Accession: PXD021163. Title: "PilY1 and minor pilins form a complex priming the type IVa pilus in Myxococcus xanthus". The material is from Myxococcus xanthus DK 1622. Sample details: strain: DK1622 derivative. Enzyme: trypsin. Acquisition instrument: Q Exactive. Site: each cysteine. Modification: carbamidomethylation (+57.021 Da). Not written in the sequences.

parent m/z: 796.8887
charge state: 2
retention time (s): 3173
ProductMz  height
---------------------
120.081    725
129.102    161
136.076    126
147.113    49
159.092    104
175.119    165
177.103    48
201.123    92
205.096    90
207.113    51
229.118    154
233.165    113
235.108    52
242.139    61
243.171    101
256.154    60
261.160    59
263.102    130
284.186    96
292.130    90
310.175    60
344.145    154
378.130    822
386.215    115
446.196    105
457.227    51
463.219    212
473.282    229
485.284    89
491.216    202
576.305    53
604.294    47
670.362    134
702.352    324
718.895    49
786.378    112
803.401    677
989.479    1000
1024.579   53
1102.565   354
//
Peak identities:
120.081 Imm-F
159.092 Imm-W
175.119 y1
201.123 internal-DL-CO
229.118 internal-DL
235.108 a2
263.102 b2
344.145 internal-DDL
378.130 b3
457.227 internal-DDLL
463.219 a4
473.282 y4
491.216 b4
576.305 a5
604.294 b5
702.352 y7
786.378 y8-NH3
803.401 y8
989.479 y9
1102.565 y10
First choice: FDDLLWTGGDALNR - almost certain
Mods: none | Formula: C71H105N19O23 | Bond coverage: 8 of 13 | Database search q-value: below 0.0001 | Protein's organism: Myxococcus xanthus | Precursor neutral mass: 1591.763 Da